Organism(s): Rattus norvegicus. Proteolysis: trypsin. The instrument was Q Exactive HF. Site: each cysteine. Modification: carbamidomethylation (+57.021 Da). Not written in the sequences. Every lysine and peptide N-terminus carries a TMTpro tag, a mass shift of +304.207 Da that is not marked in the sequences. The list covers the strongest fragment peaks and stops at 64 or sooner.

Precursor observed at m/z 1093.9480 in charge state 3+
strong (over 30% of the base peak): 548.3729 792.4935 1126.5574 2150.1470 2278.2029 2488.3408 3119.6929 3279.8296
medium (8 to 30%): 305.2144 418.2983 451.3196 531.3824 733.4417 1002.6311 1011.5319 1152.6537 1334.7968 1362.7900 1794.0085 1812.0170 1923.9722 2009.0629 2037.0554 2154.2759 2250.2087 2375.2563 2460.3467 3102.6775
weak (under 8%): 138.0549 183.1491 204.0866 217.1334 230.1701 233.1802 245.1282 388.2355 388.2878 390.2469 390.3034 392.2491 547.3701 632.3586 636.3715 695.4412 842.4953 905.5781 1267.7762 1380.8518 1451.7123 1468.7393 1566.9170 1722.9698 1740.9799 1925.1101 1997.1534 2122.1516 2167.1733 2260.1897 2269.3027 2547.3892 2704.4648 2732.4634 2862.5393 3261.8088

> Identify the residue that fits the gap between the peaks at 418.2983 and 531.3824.
Spacing 113.0841 -> leucine or isoleucine (L/I), residue mass 113.0841.

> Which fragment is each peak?
217.1334 [internal-PF-CO]; 245.1282 [internal-PF]; 305.2144 [intact tag]; 388.2355 [y4-NH3++]; 390.3034 [a1]; 418.2983 [b1]; 451.3196 [y1]; 531.3824 [b2]; 548.3729 [y2]; 695.4412 [y3]; 733.4417 [b4]; 792.4935 [y4]; 905.5781 [y5]; 1002.6311 [y6]; 1011.5319 [b6]; 1126.5574 [b7]; 1451.7123 [b9-NH3]; 1468.7393 [b9]; 1923.9722 [b14]; 2009.0629 [a15]; 2037.0554 [b15]; 2122.1516 [a16]; 2150.1470 [b16]; 2154.2759 [y16]; 2250.2087 [a17]; 2260.1897 [b17-H2O]; 2269.3027 [y17]; 2278.2029 [b17]; 2375.2563 [b18]; 2460.3467 [a19]; 2488.3408 [b19]; 2547.3892 [y19]; 2704.4648 [a21]; 2732.4634 [b21]; 2862.5393 [y22]; 3279.8296 [precursor]

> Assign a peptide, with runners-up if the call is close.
{"LLSDYDDWRPSLASLLQPIPFPK": "confident, 99%"}

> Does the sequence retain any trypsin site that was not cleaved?
Missed sites: 0.

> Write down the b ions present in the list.
b1, b2, b4, b6, b7, b9, b14, b15, b16, b17, b18, b19 and b21.

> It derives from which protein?
C-Maf-inducing protein (Cmip, A0A0G2JYB9), residues 462 to 484 (other genes whose proteins hold it: 1).